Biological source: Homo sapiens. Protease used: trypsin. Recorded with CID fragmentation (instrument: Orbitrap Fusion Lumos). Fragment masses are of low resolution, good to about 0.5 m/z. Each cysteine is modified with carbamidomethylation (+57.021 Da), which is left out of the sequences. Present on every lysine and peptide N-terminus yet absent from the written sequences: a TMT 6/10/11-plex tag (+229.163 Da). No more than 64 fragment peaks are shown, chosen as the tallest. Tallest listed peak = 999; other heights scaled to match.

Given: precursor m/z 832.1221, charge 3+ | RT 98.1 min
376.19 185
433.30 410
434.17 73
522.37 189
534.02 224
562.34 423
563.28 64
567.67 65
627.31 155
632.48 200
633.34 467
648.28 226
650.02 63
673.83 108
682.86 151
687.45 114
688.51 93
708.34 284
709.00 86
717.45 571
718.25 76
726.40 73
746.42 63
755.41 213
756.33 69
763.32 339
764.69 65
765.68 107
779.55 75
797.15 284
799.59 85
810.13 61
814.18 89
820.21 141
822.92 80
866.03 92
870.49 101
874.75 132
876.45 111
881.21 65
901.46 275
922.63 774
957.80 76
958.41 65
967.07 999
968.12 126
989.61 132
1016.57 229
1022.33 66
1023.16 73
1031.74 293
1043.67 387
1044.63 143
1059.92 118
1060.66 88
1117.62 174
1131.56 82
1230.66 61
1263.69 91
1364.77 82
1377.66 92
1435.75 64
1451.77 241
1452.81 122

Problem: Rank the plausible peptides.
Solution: GPSGVQPNPAETSPISLAEGK (99%)

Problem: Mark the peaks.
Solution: b18++ = 967.07 | b17-H2O++ = 922.63 | b13-H2O++ = 717.45 | y4 = 633.34 | y3 = 562.34 | y2 = 433.30 | y8 = 1043.67 | b19++ = 1031.74 | b13 = 1451.77 | b6 = 755.41 | b11++ = 632.48 | y8++ = 522.37 | y1 = 376.19 | b10-NH3 = 1117.62 | b5 = 627.31 | b12++ = 682.86 | y8 13C = 1044.63 | b13 13C = 1452.81 | b20++ = 1059.92 | b12-H2O++ = 673.83 | y15++ = 870.49 | b16-H2O++ = 866.03 | b11 = 1263.69 | b12 = 1364.77 | y2 13C = 434.17 | b13++ = 726.40 | b6 13C = 756.33 | b10++ = 567.67 | y3 13C = 563.28 | y5 = 746.42

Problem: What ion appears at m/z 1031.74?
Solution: What appears at m/z 1031.74 is b19++, namely the first 19 residues (GPSGVQPNPAETSPISLAE), charge 2+.

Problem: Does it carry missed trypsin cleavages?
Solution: Count: 0.